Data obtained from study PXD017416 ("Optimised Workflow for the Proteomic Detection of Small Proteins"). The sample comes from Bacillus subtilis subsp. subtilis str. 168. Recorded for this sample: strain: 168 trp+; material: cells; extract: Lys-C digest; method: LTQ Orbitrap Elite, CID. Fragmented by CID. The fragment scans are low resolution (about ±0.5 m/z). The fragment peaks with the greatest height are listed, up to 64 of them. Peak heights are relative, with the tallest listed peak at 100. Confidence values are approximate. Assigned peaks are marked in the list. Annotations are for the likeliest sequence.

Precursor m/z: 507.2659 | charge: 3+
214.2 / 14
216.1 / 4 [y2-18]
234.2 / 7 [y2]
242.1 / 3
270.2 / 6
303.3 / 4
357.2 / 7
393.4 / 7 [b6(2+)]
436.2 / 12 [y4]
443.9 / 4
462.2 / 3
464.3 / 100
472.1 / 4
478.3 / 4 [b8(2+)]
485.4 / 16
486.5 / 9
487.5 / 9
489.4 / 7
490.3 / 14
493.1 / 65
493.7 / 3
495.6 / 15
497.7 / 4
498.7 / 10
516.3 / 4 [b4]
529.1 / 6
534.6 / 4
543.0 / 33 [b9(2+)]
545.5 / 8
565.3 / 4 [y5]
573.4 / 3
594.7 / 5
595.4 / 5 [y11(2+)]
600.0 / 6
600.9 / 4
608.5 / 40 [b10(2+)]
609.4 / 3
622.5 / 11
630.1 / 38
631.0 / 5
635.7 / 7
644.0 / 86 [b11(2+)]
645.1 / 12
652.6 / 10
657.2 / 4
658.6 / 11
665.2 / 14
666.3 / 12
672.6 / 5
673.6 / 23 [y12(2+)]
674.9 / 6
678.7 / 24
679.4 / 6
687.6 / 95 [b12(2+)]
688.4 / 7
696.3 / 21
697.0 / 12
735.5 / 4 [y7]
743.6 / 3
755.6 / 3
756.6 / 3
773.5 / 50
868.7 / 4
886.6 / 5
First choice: [+43.0058]-MRGQIRGLEMASK [probable]
Monoisotopic mass: 1518.7759 Da; Precursor error: -0.0 ppm; Matched intensity: 35%; Precursor neutral mass: 1518.776 Da